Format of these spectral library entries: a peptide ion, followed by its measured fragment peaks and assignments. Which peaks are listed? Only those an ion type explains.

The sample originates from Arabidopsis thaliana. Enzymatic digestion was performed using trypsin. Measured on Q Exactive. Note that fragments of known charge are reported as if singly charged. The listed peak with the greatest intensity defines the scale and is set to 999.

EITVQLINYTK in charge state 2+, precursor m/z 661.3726
-----
129.1022=98 y1-18
130.0860=65 y1-17
136.0755=72 Imm-Y
147.1125=143 y1
173.1283=319 internal TV-28
183.1122=20 internal TV-18
199.1801=71 internal LI-28
201.1233=175 internal TV
215.1387=999 a2
225.1228=183 b2-18
227.1752=51 internal LI
228.1338=160 internal VQ
230.1501=20 y2-18
242.1496=57 internal QL
243.1336=358 b2
248.1602=159 y2
250.1182=54 internal NY-28
278.1131=47 internal NY
326.1705=522 b3-18
329.1813=133 internal TVQ
341.2179=80 internal VQL
344.1808=146 b3
355.2332=42 internal QLI
411.2230=156 y3
425.2390=197 b4-18
431.2444=113 y7-18^2+
442.2657=80 internal ITVQ
492.2449=18 internal INYT
508.2391=56 y4-17
525.2664=469 y4
553.2974=76 b5-18
621.3231=30 y5-17
638.3495=405 y5
666.3816=22 b6-18
751.4334=628 y6
861.4803=96 y7-18
862.4671=440 y7-17
879.4923=706 y7
978.5604=342 y8
1062.5862=66 y9-17
1079.6090=701 y9
-----
How sure: 99%